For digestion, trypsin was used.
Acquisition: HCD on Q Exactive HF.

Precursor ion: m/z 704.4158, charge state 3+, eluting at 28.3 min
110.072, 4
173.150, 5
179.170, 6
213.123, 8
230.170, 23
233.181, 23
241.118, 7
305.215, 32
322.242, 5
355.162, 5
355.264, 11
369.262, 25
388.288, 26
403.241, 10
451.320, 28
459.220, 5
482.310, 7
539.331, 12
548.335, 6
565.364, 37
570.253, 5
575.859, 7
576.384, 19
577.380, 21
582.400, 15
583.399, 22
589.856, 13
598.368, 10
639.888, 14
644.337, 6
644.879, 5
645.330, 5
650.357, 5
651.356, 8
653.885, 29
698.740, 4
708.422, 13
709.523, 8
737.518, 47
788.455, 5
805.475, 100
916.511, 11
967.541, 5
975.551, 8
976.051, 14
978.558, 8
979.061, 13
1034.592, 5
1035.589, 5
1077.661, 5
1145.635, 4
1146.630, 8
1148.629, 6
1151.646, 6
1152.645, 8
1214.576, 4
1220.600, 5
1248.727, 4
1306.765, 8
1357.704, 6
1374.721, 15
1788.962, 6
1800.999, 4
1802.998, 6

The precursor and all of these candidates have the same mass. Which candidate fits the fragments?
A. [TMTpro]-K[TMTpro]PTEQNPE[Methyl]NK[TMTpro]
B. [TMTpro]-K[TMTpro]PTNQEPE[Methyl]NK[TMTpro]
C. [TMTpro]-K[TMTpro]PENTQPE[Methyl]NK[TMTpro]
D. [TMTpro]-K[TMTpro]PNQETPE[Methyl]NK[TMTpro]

C = [TMTpro]-K[TMTpro]PENTQPE[Methyl]NK[TMTpro]. Matching b and y ions: 10 for A, 10 for B, 15 for C and 10 for D.

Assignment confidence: 90%
Assigned peaks: 451.320 y1 | 565.364 y2 | 708.422 y3 | 805.475 y4 | 403.241 y4^2 | 1148.629 y7 | 1374.721 y9 | 737.518 b1 | 369.262 b1^2 | 482.310 b3^2 | 1077.661 b4 | 539.331 b4^2 | 589.856 b5^2 | 1306.765 b6 | 653.885 b6^2 | 548.335 y2-17 | 788.455 y4-17 | 916.511 y5-17 | 1357.704 y9-17 | 644.879 b6-18^2 | 709.523 a1 | 698.740 p-17^3 | 213.123 int PE[Methyl]-28 | 241.118 int PE[Methyl] | 355.162 int PE[Methyl]N | 570.253 int PENTQ | 305.215 tag ion